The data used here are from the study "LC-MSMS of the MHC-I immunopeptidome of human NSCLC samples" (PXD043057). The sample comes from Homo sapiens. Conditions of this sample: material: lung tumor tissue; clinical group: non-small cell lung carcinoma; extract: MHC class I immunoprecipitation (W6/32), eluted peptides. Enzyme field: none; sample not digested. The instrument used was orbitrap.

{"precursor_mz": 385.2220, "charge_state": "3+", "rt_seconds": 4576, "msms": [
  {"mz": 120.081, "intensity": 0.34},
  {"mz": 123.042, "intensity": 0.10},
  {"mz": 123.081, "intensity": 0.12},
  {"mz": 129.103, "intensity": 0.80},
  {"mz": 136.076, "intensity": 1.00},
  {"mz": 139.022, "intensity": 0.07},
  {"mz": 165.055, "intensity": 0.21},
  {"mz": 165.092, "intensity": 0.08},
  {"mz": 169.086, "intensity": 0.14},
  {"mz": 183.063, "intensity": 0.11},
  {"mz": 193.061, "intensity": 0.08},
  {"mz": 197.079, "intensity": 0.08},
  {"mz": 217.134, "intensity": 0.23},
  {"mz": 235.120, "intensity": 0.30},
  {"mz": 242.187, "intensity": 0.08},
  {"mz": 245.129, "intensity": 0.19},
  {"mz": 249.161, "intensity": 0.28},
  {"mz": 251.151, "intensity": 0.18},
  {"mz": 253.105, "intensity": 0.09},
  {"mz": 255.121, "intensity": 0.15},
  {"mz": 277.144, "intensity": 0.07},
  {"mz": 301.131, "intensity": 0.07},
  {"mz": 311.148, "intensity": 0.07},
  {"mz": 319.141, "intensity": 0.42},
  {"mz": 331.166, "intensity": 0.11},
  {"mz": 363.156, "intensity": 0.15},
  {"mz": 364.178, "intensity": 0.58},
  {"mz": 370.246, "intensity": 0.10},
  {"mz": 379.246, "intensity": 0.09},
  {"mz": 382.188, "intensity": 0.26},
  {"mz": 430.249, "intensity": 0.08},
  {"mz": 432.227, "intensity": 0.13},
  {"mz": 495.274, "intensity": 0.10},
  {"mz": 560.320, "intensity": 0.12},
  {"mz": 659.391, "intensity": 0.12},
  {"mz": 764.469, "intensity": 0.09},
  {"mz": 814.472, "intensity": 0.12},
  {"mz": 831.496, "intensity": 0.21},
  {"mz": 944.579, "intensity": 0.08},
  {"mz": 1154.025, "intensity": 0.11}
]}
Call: HPFIVKLHY
Estimated confidence: very high
Formula: C58H84N14O11
Theoretical neutral mass: 1152.6444 Da
Precursor mass error: -0.2 ppm
Bond coverage: 6 of 8
Stretches of unproven order: H1-P2, H8-Y9
Ions assigned: 319.141 is y2; 432.227 is y3; 560.320 is y4; 659.391 is y5; 235.120 is b2; 382.188 is b3; 495.274 is b4; 301.131 is y2-H2O; 364.178 is b3-H2O; 217.134 is int PF-CO; 242.187 is int KL; 245.129 is int PF; 251.151 is int LH; 379.246 is int KLH; 120.081 is imm F; 136.076 is imm Y